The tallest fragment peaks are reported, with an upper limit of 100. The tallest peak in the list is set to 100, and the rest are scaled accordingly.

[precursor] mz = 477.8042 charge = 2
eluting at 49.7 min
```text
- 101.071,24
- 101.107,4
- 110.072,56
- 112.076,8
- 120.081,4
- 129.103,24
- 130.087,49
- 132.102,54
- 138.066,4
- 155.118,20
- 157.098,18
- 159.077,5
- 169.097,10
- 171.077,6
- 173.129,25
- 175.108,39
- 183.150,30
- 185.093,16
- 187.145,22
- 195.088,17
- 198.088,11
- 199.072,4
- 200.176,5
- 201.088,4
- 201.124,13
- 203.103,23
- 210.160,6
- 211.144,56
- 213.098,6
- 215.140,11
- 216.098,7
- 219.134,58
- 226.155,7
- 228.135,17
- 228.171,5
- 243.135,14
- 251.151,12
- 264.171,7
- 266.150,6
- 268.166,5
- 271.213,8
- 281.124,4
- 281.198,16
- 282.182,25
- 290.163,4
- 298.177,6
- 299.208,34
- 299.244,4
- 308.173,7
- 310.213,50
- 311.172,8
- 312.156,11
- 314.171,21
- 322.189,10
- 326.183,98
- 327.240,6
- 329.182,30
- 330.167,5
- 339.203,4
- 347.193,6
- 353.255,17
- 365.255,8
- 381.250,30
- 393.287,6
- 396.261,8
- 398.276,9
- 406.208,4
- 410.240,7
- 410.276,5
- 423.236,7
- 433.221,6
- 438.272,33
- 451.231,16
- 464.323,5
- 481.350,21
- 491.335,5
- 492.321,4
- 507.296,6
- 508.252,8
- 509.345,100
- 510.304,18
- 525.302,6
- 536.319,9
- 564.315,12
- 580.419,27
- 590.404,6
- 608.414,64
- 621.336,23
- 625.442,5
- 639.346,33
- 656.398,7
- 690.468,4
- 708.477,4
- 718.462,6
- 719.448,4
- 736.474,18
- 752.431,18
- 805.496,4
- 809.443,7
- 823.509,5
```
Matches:
- KVAPLVQSL (confidence 0.99)
Bonds covered: 7 of 8; Organism: Homo sapiens; Observed mass: 953.594 Da
Matched peaks: 101.07 -> imm(Q), 101.11 -> a1, 132.10 -> y1, 200.18 -> a2, 201.12 -> y2-18, 210.16 -> b2-18, 211.14 -> b2-17, 219.13 -> y2, 228.17 -> b2, 268.17 -> int. VAP, 271.21 -> a3, 281.20 -> b3-18, 282.18 -> b3-17, 299.21 -> b3, 310.21 -> int. PLV, 329.18 -> y3-18, 330.17 -> y3-17, 347.19 -> y3, 381.25 -> int. VAPL, 396.26 -> b4, 438.27 -> int. PLVQ, 481.35 -> a5, 491.34 -> b5-18, 492.32 -> b5-17, 509.35 -> b5, 525.30 -> int. PLVQS, 580.42 -> a6, 590.40 -> b6-18, 608.41 -> b6, 656.40 -> y6, 708.48 -> a7, 718.46 -> b7-18, 719.45 -> b7-17, 736.47 -> b7, 805.50 -> b8-18, 823.51 -> b8
Further peaks fit a co-eluting peptide: TTIEAIHGL (2+, m/z 477.77): 203.10 -> b2, 326.18 -> y3, 510.30 -> y5, 639.35 -> y6, 752.43 -> y7

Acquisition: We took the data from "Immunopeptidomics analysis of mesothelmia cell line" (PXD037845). Material from Homo sapiens was analysed. Digestion enzyme: none used. Tandem mass spectra were obtained on Orbitrap Fusion.